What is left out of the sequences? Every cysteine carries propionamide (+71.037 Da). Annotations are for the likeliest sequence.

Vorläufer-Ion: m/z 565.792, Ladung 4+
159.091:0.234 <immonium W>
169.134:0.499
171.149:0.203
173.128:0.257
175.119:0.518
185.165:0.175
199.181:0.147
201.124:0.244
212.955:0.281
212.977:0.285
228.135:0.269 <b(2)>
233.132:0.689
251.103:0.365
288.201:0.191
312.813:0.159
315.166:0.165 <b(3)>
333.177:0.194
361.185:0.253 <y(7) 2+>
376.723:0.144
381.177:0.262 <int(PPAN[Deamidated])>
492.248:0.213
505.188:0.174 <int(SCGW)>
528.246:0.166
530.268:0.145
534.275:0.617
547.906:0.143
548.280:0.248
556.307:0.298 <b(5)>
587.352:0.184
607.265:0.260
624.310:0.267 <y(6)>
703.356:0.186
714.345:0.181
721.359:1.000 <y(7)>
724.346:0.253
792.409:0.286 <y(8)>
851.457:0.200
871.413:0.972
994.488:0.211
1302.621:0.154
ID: VQSLQPVVSCGWLAPPAN[Deamidated]GHK
Probability correct: 70%
Alternatives: none of these (prob. 30%)
Observed mass: 2259.139 Da

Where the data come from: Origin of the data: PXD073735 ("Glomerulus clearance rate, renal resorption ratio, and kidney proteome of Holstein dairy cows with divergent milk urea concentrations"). The sample was obtained from Bos taurus. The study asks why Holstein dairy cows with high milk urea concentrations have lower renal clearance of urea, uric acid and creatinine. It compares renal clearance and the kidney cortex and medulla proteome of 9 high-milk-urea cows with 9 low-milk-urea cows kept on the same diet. Sample conditions: strain: German Holstein; material: kidney cortex and medulla; medium: total mixed ration, 15% crude protein. The proteins underwent trypsin digestion. What were the spectra measured on? Q Exactive HF.